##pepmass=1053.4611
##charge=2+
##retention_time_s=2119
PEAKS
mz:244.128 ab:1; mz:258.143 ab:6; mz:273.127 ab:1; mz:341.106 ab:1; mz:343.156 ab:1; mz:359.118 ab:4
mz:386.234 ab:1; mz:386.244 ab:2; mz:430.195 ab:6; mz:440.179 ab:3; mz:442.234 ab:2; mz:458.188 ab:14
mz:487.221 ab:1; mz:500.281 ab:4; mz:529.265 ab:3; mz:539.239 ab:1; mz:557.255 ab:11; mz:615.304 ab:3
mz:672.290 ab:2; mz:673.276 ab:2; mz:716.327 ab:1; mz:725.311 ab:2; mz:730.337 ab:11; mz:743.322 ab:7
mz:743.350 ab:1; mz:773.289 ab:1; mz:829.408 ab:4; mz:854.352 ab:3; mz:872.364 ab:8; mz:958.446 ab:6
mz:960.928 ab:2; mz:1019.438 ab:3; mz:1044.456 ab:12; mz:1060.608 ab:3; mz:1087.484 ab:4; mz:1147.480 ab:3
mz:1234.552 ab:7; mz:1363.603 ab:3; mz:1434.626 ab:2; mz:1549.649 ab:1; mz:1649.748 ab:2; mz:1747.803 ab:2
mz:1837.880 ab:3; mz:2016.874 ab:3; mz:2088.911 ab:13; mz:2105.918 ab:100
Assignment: ADDGVVDAEFEEVDDNKPAA
Est. probability: 0.99
Modifications: none | Mass error: +0.2 ppm | Bond coverage: 15 of 19 | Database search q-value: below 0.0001 | Protein match: Chaperone protein DnaK (dnaK, P20442) | Species: Caulobacter vibrioides | Observed mass: 2104.908 Da | Residues the ladder does not order: A1-G4, P18-A19
Fragment assignments: y3 = 258.143, b4-H2O = 341.106, b4 = 359.118, y4 = 386.244, a5 = 430.195, b5-H2O = 440.179, b5 = 458.188, y5 = 500.281, a6 = 529.265, b6-H2O = 539.239, b6 = 557.255, y6 = 615.304, b7 = 672.290, b8-H2O = 725.311, y7 = 730.337, b8 = 743.322, y8 = 829.408, b9-H2O = 854.352, b9 = 872.364, y9 = 958.446, b10 = 1019.438, precursor-H2O 2+ = 1044.456, y10 = 1087.484, y11 = 1234.552, y12 = 1363.603, y13 = 1434.626, y14 = 1549.649, y16 = 1747.803, b19 = 2016.874, precursor = 2105.918

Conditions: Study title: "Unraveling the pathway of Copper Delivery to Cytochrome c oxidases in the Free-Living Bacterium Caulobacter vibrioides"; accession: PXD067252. The sample was sourced from Caulobacter vibrioides NA1000. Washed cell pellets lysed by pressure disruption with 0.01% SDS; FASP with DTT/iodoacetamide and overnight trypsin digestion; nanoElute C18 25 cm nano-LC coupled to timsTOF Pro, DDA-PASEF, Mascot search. Sample conditions: strain: NA1000; material: whole cells. Digestion: trypsin. Measured on timsTOF Pro.